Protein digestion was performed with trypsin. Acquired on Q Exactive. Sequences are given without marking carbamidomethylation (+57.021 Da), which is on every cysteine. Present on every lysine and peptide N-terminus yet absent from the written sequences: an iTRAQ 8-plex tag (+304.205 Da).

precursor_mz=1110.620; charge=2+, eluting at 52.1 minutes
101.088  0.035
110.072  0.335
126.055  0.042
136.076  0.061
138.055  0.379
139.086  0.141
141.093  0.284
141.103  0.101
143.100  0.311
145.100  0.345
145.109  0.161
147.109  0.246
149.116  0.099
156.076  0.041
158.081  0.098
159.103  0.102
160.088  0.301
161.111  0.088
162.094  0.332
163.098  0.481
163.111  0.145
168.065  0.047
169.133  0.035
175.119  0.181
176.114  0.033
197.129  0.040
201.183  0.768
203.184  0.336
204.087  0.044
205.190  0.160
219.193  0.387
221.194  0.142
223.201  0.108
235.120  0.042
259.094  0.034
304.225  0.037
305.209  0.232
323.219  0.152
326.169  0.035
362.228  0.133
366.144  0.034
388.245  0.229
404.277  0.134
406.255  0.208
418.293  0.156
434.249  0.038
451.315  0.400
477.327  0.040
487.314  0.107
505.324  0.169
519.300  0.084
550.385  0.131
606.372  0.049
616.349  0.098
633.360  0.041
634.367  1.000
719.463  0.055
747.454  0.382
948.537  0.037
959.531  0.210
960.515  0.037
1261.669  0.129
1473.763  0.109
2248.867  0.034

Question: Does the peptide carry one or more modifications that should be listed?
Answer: No.

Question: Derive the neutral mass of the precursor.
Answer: Neutral mass = 2 × (m/z − 1.00728) = 2219.225 Da.

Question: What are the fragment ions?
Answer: 305.209: intact tag, 326.169: int IPD, 406.255: b1, 451.315: y1, 477.327: a2, 487.314: b2-H2O, 505.324: b2, 550.385: y2, 606.372: a3, 616.349: b3-H2O, 634.367: b3, 747.454: b4, 959.531: b6, 1261.669: y9, 1473.763: y11

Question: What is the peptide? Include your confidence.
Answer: TVEIPDPVEAGEEVK, probability 90%

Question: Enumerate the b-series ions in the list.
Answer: b1, b2, b3, b4 and b6.

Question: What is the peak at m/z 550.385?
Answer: Ion: y2. m/z: 550.385. Corresponds to the last 2 residues (VK), charge 1+.

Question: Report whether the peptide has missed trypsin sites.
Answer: No missed cleavages.